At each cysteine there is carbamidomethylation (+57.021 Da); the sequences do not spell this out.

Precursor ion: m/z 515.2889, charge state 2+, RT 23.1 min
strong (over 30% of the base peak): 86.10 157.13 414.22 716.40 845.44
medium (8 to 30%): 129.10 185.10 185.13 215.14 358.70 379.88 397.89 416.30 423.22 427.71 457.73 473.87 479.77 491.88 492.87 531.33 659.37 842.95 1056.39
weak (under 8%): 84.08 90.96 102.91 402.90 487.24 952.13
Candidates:
  AIEGGADKIR (confidence 0.99)
PTMs: none
Elemental formula: C43H76N14O15
Theoretical neutral mass: 1028.5615 Da
Error: +1.7 ppm
Matched intensity: 65%
Backbone bonds with an ion: 6 of 9
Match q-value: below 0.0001
Protein match: 4-hydroxy-3-methylbut-2-en-1-yl diphosphate synthase (flavodoxin) (ispG, A0ABM5LZ20)
Protein positions: 95-104
Taxon: Bacillus atrophaeus
Stretches of unproven order: G5-A6, K8-R10
Peak assignments:
416.30 y3
531.33 y4
659.37 y6
716.40 y7
358.70 y7++
845.44 y8
423.22 y8++
479.77 y9++
185.13 b2
414.22 y8-H2O++
157.13 a2
84.08 Imm-K-NH3
86.10 Imm-L/I

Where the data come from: The sample was sourced from Bacillus atrophaeus ATCC 9372. Recorded for this sample: strain: ATCC 9372; material: spores; extract: SDS-PAGE single band, trypsin digest. For digestion, trypsin was used. Spectra were acquired on Q Exactive HF.